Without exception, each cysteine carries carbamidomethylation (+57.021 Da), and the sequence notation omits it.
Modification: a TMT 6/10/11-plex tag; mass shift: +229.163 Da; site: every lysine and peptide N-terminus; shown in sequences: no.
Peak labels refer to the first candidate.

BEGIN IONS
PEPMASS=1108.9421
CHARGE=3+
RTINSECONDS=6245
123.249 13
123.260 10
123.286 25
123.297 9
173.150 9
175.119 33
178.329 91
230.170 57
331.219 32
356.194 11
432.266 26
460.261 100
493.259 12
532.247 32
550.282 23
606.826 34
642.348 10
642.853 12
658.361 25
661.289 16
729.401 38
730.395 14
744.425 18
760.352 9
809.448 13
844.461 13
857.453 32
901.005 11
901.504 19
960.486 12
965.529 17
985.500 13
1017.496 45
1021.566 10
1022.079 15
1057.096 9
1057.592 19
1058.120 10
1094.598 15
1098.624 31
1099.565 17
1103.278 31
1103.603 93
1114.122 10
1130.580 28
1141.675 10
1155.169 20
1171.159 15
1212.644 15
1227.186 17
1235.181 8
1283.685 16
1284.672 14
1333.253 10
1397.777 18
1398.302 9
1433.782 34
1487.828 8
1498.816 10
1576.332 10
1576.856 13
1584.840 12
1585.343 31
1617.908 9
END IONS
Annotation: 175.119: y1 | 532.247: y4 | 661.289: y5 | 760.352: y6 | 960.486: y8 | 1017.496: y9 | 1130.580: y10 | 1487.828: y11 | 744.425: y11^2 | 844.461: y13^2 | 901.005: y14^2 | 1021.566: y16^2 | 1057.096: y17^2 | 331.219: b1 | 460.261: b2 | 658.361: b4 | 729.401: b5 | 857.453: b6 | 1099.565: b8 | 1212.644: b9 | 1283.685: b10 | 432.266: a2 | 1103.278: precursor-17^3 | 356.194: internal-QNL | 230.170: whole tag | 901.504: y14^2 iso1 | 1057.592: y17^2 iso1
Candidates, best first:
* TEPTAQQNLALQLAEKLGSLVENNER [high]
Elemental formula: C137[13C]8H244N38[15N]2O48 | Explained intensity: 49% | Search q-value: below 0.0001 | Neutral mass: 3323.804 Da | Residues whose order the peaks leave open: P3-T4, Q7-N8, L11-Q12, A14-E15, S19-L20, N23-E25

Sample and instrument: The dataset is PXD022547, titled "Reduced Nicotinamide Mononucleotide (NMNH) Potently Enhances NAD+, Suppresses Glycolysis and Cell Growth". The biological source of the sample is Homo sapiens. Recorded for this sample: material: cultured cells. enzyme=trypsin. Note that the data were acquired on Orbitrap Fusion Lumos with HCD fragmentation.